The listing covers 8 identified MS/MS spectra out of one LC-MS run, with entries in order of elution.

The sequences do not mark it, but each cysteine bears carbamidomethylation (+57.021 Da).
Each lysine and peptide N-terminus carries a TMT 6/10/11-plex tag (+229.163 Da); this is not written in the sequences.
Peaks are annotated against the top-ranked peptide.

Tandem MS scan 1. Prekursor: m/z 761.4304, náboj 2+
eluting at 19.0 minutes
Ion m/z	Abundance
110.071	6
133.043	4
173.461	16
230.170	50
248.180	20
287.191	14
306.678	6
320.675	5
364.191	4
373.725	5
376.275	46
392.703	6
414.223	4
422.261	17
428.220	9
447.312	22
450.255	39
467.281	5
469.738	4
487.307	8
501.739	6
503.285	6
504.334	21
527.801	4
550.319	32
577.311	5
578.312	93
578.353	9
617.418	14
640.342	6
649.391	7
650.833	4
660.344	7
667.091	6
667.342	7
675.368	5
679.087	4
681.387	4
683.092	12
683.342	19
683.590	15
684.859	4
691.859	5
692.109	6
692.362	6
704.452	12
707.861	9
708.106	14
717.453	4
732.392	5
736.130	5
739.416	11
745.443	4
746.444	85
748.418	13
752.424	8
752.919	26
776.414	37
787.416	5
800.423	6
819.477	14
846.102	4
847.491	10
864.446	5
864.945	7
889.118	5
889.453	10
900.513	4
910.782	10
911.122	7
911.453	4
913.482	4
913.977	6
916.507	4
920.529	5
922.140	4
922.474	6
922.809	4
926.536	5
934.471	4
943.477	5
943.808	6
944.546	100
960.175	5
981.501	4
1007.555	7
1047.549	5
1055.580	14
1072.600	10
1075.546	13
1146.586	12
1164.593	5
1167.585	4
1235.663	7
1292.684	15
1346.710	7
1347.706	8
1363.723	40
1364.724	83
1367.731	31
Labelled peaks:
m/z 376.275: y1 +K
m/z 447.312: y2 +A
m/z 578.353: y3 +M
m/z 649.391: y4 +A
m/z 746.444: y5 +P
m/z 373.725: y5++
m/z 847.491: y6 +T
m/z 944.546: y7 +P
m/z 1072.600: y8 +Q
m/z 1235.663: y9 +Y
m/z 287.191: b1 +G
m/z 450.255: b2 +Y
m/z 578.312: b3 +Q
m/z 675.368: b4 +P
m/z 776.414: b5 +T
m/z 1075.546: b8 +PAM
m/z 1146.586: b9 +A
m/z 926.536: y7-H2O
m/z 1055.580: y8-NH3
m/z 527.801: y8-H2O++
m/z 422.261: a2
m/z 550.319: a3
m/z 748.418: a5
m/z 1047.549: a8
m/z 752.424: precursor-H2O++
m/z 752.919: precursor-NH3++
m/z 230.170: tag ion
Best hit: GYQPTPAMAK 99%

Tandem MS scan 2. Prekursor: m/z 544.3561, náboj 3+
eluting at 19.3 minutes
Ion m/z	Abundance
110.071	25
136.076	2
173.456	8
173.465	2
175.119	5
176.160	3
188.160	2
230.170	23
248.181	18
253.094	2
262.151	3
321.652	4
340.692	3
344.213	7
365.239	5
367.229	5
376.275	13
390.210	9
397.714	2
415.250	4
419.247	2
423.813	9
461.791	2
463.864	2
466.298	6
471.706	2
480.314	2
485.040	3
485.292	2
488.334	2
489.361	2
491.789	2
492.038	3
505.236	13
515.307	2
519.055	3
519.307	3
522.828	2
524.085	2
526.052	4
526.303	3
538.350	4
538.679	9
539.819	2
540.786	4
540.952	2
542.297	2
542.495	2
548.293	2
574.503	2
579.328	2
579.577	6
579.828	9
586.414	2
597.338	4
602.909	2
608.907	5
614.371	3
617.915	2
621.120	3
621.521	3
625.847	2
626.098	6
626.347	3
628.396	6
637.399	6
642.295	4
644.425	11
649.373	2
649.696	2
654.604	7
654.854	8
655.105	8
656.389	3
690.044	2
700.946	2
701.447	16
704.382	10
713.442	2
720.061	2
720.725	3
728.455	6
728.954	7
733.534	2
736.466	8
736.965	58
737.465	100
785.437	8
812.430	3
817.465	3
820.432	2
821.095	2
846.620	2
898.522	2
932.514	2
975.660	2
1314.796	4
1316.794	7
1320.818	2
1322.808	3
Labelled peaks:
m/z 376.275: y1 +K
m/z 733.534: y2 +K
m/z 846.620: y3 +L
m/z 423.813: y3++
m/z 975.660: y4 +E
m/z 488.334: y4++
m/z 608.907: y6++ +QL
m/z 644.425: y7++ +A
m/z 344.213: b1 +N
m/z 415.250: b2 +A
m/z 656.389: b4 +QL
m/z 785.437: b5 +E
m/z 898.522: b6 +L
m/z 628.396: b7++ +K
m/z 538.350: precursor-H2O+++
m/z 538.679: precursor-NH3+++
m/z 230.170: tag ion
Best hit: NAQLELKK 99%

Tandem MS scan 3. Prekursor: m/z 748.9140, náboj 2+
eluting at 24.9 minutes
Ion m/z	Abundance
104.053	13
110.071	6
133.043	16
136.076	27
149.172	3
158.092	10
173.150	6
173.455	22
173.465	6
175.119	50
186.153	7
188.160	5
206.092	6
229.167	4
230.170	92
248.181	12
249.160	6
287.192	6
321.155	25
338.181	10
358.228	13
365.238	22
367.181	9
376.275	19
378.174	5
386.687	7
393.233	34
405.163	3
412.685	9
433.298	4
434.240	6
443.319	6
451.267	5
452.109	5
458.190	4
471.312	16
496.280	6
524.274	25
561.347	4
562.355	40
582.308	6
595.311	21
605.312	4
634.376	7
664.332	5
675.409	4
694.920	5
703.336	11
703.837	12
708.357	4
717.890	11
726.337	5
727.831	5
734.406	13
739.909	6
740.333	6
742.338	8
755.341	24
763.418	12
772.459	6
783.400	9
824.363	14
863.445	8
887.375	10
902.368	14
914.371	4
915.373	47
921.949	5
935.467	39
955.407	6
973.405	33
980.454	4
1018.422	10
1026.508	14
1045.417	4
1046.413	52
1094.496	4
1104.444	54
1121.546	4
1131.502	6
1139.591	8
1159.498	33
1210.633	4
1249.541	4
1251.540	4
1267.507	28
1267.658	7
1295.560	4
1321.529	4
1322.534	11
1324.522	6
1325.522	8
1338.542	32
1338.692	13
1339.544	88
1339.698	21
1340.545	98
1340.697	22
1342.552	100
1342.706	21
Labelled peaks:
m/z 376.275: y1 +K
m/z 562.355: y2 +W
m/z 734.406: y4 +GD
m/z 863.445: y5 +E
m/z 1026.508: y6 +Y
m/z 1139.591: y7 +I
m/z 1210.633: y8 +A
m/z 287.192: b1 +G
m/z 358.228: b2 +A
m/z 471.312: b3 +I
m/z 634.376: b4 +Y
m/z 763.418: b5 +E
m/z 935.467: b7 +GD
m/z 1121.546: b8 +W
m/z 443.319: a3
m/z 739.909: precursor-H2O++
m/z 136.076: immonium Y
m/z 230.170: tag ion
Best hit: GAIYEGDWK 99%

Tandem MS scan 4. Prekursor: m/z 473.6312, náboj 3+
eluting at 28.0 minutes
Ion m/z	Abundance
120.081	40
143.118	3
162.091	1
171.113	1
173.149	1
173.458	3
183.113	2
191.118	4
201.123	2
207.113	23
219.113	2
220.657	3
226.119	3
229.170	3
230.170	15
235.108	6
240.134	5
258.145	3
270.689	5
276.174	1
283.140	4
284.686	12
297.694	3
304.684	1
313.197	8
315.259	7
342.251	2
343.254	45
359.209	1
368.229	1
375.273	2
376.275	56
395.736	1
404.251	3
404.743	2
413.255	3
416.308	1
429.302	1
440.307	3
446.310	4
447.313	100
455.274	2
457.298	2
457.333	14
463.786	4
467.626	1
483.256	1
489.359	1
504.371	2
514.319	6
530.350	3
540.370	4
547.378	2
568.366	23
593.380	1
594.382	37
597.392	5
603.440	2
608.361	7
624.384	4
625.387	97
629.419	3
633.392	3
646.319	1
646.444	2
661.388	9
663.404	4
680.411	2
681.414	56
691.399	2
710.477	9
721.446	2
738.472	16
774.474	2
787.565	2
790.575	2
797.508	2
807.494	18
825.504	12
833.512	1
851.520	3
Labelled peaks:
m/z 376.275: y1 +K
m/z 447.313: y2 +A
m/z 594.382: y3 +F
m/z 297.694: y3++
m/z 681.414: y4 +S
m/z 851.520: y6 +GL
m/z 343.254: b1 +L
m/z 440.307: b2 +P
m/z 568.366: b3 +Q
m/z 625.387: b4 +G
m/z 738.472: b5 +L
m/z 825.504: b6 +S
m/z 429.302: y2-H2O
m/z 663.404: y4-H2O
m/z 833.512: y6-H2O
m/z 608.361: b4-NH3
m/z 721.446: b5-NH3
m/z 807.494: b6-H2O
m/z 315.259: a1
m/z 540.370: a3
m/z 597.392: a4
m/z 710.477: a5
m/z 797.508: a6
m/z 467.626: precursor-H2O+++
m/z 143.118: int(GL-CO)
m/z 171.113: int(GL)
m/z 183.113: int(LS-H2O)
m/z 191.118: int(FA-CO)
m/z 201.123: int(LS)
m/z 207.113: int(SF-CO)
m/z 219.113: int(FA)
m/z 226.119: int(PQ)
m/z 235.108: int(SF)
m/z 240.134: int(GLS-H2O)
m/z 258.145: int(GLS)
m/z 283.140: int(PQG)
m/z 483.256: int(PQGLS)
m/z 120.081: immonium F
m/z 230.170: tag ion
Best hit: LPQGLSFAK 99%

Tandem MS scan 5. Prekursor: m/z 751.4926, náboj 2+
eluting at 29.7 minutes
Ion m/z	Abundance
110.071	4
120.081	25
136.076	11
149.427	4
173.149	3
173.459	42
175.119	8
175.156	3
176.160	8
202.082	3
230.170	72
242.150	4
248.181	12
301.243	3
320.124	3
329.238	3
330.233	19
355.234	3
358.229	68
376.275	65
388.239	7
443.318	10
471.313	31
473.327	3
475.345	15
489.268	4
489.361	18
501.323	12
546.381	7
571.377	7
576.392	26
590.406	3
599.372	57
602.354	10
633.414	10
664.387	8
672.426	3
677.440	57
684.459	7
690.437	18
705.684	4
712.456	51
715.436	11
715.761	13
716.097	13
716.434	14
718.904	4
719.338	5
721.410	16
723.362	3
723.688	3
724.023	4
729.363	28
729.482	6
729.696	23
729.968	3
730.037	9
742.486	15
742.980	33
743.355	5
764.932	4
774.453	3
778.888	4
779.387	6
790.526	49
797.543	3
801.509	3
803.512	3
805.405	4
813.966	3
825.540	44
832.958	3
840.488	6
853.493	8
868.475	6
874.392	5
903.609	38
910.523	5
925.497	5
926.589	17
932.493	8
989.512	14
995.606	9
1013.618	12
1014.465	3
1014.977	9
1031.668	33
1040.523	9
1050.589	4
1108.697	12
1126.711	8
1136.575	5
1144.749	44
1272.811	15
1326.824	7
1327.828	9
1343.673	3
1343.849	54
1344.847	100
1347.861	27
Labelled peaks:
m/z 376.275: y1 +K
m/z 489.361: y2 +L
m/z 576.392: y3 +S
m/z 677.440: y4 +T
m/z 790.526: y5 +I
m/z 903.609: y6 +L
m/z 1031.668: y7 +Q
m/z 1144.749: y8 +L
m/z 358.229: b1 +Q
m/z 471.313: b2 +L
m/z 599.372: b3 +Q
m/z 712.456: b4 +L
m/z 825.540: b5 +I
m/z 926.589: b6 +T
m/z 1013.618: b7 +S
m/z 1126.711: b8 +L
m/z 995.606: b7-H2O
m/z 1108.697: b8-H2O
m/z 330.233: a1
m/z 443.318: a2
m/z 571.377: a3
m/z 684.459: a4
m/z 797.543: a5
m/z 742.486: precursor-H2O++
m/z 742.980: precursor-NH3++
m/z 242.150: int(LQ)
m/z 355.234: int(LQL)
m/z 230.170: tag ion
Best hit: QLQLITSLK 99%

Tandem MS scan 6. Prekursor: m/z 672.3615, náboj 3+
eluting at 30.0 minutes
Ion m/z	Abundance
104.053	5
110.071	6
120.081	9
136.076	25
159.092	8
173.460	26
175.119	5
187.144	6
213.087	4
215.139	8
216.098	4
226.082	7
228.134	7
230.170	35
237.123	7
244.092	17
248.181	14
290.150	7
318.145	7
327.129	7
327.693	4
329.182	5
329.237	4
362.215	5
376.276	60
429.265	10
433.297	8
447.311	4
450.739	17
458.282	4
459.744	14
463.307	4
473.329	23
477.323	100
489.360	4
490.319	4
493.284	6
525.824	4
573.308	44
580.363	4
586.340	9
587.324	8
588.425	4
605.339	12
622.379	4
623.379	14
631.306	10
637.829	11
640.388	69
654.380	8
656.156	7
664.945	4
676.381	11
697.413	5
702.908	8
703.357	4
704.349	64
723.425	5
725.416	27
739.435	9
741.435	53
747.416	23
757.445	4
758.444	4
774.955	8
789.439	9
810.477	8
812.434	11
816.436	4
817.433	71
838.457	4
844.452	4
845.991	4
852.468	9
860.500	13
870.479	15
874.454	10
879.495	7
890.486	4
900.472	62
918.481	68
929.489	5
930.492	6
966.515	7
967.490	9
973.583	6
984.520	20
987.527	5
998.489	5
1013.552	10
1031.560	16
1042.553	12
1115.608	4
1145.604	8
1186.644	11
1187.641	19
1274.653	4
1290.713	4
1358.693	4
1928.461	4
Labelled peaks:
m/z 376.276: y1 +K
m/z 477.323: y2 +T
m/z 640.388: y3 +Y
m/z 741.435: y4 +T
m/z 870.479: y5 +E
m/z 984.520: y6 +N
m/z 329.237: b1 +V
m/z 458.282: b2 +E
m/z 573.308: b3 +D
m/z 704.349: b4 +M
m/z 817.433: b5 +L
m/z 918.481: b6 +T
m/z 1031.560: b7 +L
m/z 1145.604: b8 +N
m/z 1274.653: b9 +E
m/z 622.379: y3-H2O
m/z 723.425: y4-H2O
m/z 362.215: y4-H2O++
m/z 852.468: y5-H2O
m/z 966.515: y6-H2O
m/z 967.490: y6-NH3
m/z 900.472: b6-H2O
m/z 1013.552: b7-H2O
m/z 789.439: a5
m/z 890.486: a6
m/z 187.144: int(LT-CO)
m/z 215.139: int(LT)
m/z 216.098: int(NE-CO)
m/z 226.082: int(NE-H2O)
m/z 228.134: int(LN)
m/z 244.092: int(NE)
m/z 329.182: int(TLN)
m/z 104.053: immonium M
m/z 136.076: immonium Y
m/z 230.170: tag ion
Best hit: VEDMLTLNETYTK 90%

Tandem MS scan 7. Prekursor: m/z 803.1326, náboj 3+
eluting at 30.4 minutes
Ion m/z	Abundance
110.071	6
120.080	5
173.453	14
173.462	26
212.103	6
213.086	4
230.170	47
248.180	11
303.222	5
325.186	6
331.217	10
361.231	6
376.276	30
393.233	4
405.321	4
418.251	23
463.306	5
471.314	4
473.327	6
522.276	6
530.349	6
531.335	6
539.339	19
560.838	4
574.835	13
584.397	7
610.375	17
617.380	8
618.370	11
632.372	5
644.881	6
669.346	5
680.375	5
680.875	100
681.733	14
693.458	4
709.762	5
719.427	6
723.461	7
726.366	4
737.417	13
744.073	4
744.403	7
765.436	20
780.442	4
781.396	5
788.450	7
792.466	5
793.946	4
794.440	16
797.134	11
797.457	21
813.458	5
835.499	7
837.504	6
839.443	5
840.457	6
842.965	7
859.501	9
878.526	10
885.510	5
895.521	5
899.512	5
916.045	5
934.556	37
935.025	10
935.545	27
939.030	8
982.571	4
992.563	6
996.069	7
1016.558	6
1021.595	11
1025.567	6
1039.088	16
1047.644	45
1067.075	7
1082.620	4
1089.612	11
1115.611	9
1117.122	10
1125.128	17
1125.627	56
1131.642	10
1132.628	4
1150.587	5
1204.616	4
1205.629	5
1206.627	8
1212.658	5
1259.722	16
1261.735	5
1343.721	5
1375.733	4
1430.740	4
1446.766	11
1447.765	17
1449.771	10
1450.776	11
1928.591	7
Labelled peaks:
m/z 376.276: y1 +K
m/z 539.339: y2 +Y
m/z 610.375: y3 +A
m/z 723.461: y4 +L
m/z 837.504: y5 +N
m/z 934.556: y6 +P
m/z 1047.644: y7 +L
m/z 1259.722: y9 +PD
m/z 895.521: y13++
m/z 939.030: y14++ +S
m/z 1039.088: y16++ +SL
m/z 331.217: b1 +T
m/z 418.251: b2 +S
m/z 531.335: b3 +L
m/z 618.370: b4 +S
m/z 765.436: b5 +F
m/z 878.526: b6 +L
m/z 992.563: b7 +N
m/z 574.835: b8++ +R
m/z 680.875: b10++ +PD
m/z 737.417: b11++ +L
m/z 842.965: b13++ +PN
m/z 899.512: b14++ +L
m/z 935.025: b15++ +A
m/z 1016.558: b16++ +Y
m/z 813.458: y12-NH3++
m/z 1131.642: b8-NH3
m/z 1343.721: b10-NH3
m/z 303.222: a1
m/z 797.134: precursor-H2O+++
m/z 797.457: precursor-NH3+++
m/z 212.103: int(PN)
m/z 213.086: int(PD)
m/z 325.186: int(LPN)
m/z 120.080: immonium F
m/z 230.170: tag ion
Best hit: TSLSFLNRPDLPNLAYK 99%

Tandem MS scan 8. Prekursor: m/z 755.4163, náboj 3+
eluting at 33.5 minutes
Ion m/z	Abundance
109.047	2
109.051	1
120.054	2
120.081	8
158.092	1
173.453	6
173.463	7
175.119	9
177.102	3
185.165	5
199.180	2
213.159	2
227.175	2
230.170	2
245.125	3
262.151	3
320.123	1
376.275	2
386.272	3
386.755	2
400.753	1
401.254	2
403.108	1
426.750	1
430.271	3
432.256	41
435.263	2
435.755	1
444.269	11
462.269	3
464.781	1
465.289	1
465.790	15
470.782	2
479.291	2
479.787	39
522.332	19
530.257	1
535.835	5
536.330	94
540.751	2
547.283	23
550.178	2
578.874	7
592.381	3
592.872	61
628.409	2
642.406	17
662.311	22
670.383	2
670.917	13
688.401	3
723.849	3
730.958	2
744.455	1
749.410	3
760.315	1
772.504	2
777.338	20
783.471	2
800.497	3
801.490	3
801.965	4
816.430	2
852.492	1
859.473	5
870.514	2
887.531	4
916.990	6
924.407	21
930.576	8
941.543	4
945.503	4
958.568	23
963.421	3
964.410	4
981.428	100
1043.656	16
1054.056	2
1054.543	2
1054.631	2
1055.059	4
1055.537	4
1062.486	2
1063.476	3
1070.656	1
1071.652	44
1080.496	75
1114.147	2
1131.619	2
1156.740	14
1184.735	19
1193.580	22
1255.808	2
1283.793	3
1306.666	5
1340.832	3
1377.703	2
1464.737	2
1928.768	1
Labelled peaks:
m/z 175.119: y1 +R
m/z 262.151: y2 +S
m/z 432.256: y4 +GI
m/z 547.283: y5 +D
m/z 662.311: y6 +D
m/z 777.338: y7 +D
m/z 924.407: y8 +F
m/z 981.428: y9 +G
m/z 1080.496: y10 +V
m/z 540.751: y10++
m/z 1193.580: y11 +I
m/z 1306.666: y12 +L
m/z 1377.703: y13 +A
m/z 1464.737: y14 +S
m/z 386.272: b1 +R
m/z 800.497: b5
m/z 400.753: b5++
m/z 887.531: b6 +S
m/z 444.269: b6++
m/z 958.568: b7 +A
m/z 479.787: b7++
m/z 1071.652: b8 +L
m/z 536.330: b8++
m/z 1184.735: b9 +I
m/z 592.872: b9++
m/z 1283.793: b10 +V
m/z 642.406: b10++
m/z 1340.832: b11 +G
m/z 670.917: b11++
m/z 744.455: b12++ +F
m/z 801.965: b13++ +D
m/z 859.473: b14++ +D
m/z 916.990: b15++ +D
m/z 945.503: b16++ +G
m/z 158.092: y1-NH3
m/z 245.125: y2-NH3
m/z 530.257: y5-NH3
m/z 760.315: y7-NH3
m/z 963.421: y9-H2O
m/z 964.410: y9-NH3
m/z 1062.486: y10-H2O
m/z 1063.476: y10-NH3
m/z 670.383: b4-NH3
m/z 783.471: b5-NH3
m/z 435.263: b6-H2O++
m/z 435.755: b6-NH3++
m/z 941.543: b7-NH3
m/z 470.782: b7-H2O++
m/z 1054.631: b8-NH3
m/z 772.504: a5
m/z 930.576: a7
m/z 1043.656: a8
m/z 1156.740: a9
m/z 1255.808: a10
m/z 749.410: precursor-H2O+++
m/z 185.165: int(IV-CO)
m/z 199.180: int(LI-CO)
m/z 213.159: int(IV)
m/z 227.175: int(LI)
m/z 320.123: int(GFD)
m/z 403.108: int(DDDG)
m/z 120.081: immonium F
m/z 230.170: tag ion
Best hit: RPFGISALIVGFDDDGISR 99%

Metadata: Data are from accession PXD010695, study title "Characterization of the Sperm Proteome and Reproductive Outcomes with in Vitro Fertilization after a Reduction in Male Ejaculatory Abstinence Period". Organism of origin: Homo sapiens. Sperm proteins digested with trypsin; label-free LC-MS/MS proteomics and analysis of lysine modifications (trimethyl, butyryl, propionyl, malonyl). The sample: material: sperm from semen; clinical group: normal. Digestion: trypsin. Fragmentation was carried out by HCD, with Orbitrap Fusion as the instrument.